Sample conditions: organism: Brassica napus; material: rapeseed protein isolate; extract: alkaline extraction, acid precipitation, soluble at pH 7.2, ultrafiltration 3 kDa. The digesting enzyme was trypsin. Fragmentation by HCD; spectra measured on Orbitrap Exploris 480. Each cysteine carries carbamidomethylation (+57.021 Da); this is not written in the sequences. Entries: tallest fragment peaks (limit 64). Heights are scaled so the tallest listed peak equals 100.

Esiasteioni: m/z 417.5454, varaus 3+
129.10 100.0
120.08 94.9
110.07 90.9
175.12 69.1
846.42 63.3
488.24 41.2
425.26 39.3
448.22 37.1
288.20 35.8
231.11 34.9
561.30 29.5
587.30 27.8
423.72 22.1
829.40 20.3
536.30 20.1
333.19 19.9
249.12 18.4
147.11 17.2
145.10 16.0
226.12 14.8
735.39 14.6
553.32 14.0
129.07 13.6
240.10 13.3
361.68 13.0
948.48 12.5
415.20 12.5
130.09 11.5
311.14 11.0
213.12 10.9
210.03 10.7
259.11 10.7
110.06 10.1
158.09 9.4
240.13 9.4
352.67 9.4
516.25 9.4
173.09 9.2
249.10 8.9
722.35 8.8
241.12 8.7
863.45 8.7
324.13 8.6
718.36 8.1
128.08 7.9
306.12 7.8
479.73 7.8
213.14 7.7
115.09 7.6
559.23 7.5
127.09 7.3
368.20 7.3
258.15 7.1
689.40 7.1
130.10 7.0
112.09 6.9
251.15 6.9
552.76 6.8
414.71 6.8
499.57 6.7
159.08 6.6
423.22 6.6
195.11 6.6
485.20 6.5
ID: none found
Measured neutral mass: 1249.614 Da